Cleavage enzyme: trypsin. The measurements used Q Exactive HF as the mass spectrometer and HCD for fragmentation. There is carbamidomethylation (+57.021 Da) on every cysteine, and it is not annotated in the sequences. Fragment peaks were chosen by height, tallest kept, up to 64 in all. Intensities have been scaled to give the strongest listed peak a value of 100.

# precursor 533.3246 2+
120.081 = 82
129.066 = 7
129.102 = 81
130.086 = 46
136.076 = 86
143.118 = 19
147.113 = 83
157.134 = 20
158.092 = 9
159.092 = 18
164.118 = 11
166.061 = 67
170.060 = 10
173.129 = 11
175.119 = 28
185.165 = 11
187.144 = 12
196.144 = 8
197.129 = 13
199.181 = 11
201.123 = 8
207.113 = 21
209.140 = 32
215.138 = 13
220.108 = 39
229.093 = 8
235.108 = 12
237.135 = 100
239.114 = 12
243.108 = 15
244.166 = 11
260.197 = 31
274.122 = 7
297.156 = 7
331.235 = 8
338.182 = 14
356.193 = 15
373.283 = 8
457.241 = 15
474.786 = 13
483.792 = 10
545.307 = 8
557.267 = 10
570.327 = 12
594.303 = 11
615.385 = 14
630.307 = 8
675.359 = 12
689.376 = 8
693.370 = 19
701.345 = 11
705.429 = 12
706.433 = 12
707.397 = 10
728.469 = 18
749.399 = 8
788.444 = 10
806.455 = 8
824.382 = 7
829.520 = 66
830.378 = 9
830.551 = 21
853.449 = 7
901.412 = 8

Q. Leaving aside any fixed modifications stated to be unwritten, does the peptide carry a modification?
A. None to report.

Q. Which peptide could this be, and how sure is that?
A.
1) VHTINQLLK - confident

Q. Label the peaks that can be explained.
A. 147.113 -> y1+; 260.197 -> y2+; 373.283 -> y3+; 615.385 -> y5+; 728.469 -> y6+; 829.520 -> y7+; 483.792 -> y8++; 237.135 -> b2+; 338.182 -> b3+; 693.370 -> b6+; 806.455 -> b7+; 129.102 -> y1-H2O+; 130.086 -> y1-NH3+; 474.786 -> y8-H2O++; 675.359 -> b6-H2O+; 788.444 -> b7-H2O+; 209.140 -> a2+; 356.193 -> INQ internal; 457.241 -> TINQ internal

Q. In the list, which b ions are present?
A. b2, b3, b6 and b7.

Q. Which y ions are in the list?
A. y1, y2, y3, y5, y6, y7 and y8.

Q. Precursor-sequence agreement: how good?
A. Theoretical m/z 533.3244; mass error +0.4 ppm.